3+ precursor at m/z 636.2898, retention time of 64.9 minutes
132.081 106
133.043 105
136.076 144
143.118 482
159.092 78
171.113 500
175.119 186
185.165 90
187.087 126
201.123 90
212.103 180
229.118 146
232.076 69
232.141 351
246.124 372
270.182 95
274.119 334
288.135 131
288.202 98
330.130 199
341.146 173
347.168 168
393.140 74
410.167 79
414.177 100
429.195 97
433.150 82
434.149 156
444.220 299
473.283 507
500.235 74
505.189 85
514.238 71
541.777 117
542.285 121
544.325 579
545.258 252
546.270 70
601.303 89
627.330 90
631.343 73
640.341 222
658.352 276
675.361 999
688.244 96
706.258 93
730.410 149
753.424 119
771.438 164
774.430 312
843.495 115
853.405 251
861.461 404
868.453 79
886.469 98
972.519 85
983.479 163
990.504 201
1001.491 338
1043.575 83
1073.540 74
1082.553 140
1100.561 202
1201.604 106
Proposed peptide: SWC[Carbamidomethyl]ASNPNESVMAGLQR
Estimated confidence: high, 99%
Modifications: carbamidomethylation on C3; Molecular formula: C78H123N25O27S2; Theoretical neutral mass: 1905.8462 Da; Precursor error: +0.7 ppm; Explained intensity: 40%; Bonds covered: 11 of 16
Peak assignments: y6 675.361; y5 544.325; y4 473.283; y8 861.461; a2 246.124; b2 274.119; y7 774.430; y9 990.504; y1 175.119; PNE internal 341.146; b3 434.149; y11 1201.604; immonium C(cam) 133.043; b6 706.258; y11 2+ 601.303; b4 505.189; C[Carbamidomethyl]ASN internal 433.150; immonium W 159.092

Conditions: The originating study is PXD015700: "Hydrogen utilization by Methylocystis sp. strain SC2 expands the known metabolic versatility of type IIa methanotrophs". The sample is from Methylocystis hydrogenophila. Sample conditions: strain: SC2; material: cells. Digested with trypsin. Which instrument? Q Exactive.